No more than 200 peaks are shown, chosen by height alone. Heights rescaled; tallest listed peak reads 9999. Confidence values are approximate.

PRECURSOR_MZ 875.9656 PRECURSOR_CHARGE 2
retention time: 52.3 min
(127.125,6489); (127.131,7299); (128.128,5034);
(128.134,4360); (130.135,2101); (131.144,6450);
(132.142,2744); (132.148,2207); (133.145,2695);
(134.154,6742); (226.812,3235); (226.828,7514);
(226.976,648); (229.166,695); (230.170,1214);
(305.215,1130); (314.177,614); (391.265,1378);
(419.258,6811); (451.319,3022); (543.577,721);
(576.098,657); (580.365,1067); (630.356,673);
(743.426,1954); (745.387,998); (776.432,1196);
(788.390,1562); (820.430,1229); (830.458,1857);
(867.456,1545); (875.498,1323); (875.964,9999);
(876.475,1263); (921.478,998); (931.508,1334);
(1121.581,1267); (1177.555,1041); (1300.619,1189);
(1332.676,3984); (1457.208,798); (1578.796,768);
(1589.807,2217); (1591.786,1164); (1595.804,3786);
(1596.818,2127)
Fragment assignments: 451.32 is y(1) | 580.37 is y(2) | 743.43 is y(3) | 830.46 is y(4) | 931.51 is y(5) | 1121.58 is y(6) | 1332.68 is y(8) | 419.26 is b(1) | 630.36 is b(3) | 820.43 is b(4) | 921.48 is b(5) | 1300.62 is b(8) | 391.27 is a(1) | 867.46 is prec-NH3 2+ | 875.96 is prec 2+ | 305.22 is whole tag | 127.13 is reporter ion | 127.13 is reporter ion | 128.13 is reporter ion | 128.13 is reporter ion | 130.14 is reporter ion | 131.14 is reporter ion | 132.14 is reporter ion | 132.15 is reporter ion | 133.15 is reporter ion | 134.15 is reporter ion
Best hit: (tmtpro)-NPNW(kyn)TSYEK(tmtpro) (0.90)
Theoretical neutral mass: 1749.9183 Da
Precursor error: -0.9 ppm
Intensity explained: 72%
Backbone bonds with an ion: 7 of 8
Neutral mass: 1749.917 Da

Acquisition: Proteins were digested with trypsin. Spectra from Orbitrap Fusion Lumos.